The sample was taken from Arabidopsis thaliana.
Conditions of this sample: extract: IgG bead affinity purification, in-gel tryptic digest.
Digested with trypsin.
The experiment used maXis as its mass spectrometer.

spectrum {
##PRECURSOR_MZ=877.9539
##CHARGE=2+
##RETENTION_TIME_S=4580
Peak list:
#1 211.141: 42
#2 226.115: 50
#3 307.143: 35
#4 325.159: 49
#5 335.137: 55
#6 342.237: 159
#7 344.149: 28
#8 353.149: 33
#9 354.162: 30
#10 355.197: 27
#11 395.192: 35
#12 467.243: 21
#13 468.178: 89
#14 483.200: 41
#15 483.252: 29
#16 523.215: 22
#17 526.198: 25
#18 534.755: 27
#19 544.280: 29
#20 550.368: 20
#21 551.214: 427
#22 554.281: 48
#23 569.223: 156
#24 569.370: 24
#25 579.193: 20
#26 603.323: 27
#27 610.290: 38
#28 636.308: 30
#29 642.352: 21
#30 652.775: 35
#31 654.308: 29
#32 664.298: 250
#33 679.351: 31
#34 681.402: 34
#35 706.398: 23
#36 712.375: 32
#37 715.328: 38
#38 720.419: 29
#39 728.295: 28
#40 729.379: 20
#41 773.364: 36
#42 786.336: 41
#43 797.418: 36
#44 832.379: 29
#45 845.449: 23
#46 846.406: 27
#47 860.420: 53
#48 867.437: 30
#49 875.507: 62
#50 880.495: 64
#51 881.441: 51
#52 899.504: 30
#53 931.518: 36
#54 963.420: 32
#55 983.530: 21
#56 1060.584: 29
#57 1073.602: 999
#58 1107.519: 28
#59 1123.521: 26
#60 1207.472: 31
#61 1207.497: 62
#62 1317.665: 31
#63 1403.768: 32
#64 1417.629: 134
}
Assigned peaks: y10 1073.602, b2 +(+42.01)-YF 353.149, b3 +D 468.178, b4 +T 569.223, b10 1123.521, y3-17 342.237, b2-18 335.137, b4-18 551.214, b5-18 664.298, b7-18 860.420, internal PVAS 355.197
Match: (+42.01)-YFDTIPVASSIC(+57.02)VLK [uncertain, 40%]
Measured neutral mass: 1753.893 Da